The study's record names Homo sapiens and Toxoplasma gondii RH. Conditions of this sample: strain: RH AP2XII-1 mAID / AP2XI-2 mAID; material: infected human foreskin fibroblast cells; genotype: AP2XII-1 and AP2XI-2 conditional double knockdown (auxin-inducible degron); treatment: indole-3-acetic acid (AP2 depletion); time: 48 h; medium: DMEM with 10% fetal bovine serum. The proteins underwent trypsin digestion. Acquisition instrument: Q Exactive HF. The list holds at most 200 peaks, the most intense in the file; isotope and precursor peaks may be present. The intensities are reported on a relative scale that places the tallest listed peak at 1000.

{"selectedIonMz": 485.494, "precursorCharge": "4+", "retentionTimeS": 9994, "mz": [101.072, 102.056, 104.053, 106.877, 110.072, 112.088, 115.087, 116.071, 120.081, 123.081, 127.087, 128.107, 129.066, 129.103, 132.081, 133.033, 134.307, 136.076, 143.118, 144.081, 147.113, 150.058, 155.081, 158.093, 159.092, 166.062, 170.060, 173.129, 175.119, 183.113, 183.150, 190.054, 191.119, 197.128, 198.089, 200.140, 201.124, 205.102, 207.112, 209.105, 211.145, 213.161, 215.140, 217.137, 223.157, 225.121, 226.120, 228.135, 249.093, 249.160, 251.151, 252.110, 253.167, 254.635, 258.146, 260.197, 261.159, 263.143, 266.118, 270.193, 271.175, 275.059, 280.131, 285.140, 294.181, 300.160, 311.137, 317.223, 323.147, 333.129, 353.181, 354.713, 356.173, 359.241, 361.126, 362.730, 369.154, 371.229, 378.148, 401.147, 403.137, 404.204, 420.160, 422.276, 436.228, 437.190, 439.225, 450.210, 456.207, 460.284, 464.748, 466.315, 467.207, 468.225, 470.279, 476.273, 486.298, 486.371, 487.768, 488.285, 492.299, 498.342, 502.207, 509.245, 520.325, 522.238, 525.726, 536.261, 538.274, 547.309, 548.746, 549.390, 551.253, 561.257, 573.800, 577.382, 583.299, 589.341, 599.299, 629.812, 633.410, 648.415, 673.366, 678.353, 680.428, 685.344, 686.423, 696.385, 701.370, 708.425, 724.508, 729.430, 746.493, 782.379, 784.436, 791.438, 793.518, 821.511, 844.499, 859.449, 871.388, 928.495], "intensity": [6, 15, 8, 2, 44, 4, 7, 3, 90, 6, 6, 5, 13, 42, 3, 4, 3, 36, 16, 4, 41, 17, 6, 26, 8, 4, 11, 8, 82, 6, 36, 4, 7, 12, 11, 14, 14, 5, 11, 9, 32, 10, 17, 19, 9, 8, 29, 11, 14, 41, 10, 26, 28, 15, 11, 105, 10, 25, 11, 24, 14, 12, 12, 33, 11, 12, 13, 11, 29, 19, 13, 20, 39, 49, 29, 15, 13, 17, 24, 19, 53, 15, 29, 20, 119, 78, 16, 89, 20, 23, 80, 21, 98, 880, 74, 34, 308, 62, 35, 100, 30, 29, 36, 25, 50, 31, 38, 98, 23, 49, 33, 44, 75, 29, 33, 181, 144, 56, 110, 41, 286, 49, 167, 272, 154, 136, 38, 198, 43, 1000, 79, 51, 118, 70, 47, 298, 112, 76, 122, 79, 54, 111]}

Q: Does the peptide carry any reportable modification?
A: No, there is none to report.

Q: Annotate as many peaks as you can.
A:
imm(Q) 101.072
imm(E) 102.056
imm(M) 104.053
imm(H) 110.072
imm(F) 120.081
y1-H2O 129.103
y1 147.113
a2 158.093
y2 260.197
b3 323.147
y3-H2O 371.229
b4-NH3 420.160
b4 437.190
y15⁴⁺ 439.225
y8²⁺ 464.748
y4 476.273
b5 536.261
y5 547.309
y10²⁺ 573.800
y6 678.353
y7 791.438
y8 928.495

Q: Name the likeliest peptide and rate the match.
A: NAHNVEQAFHIMASEIK (secure)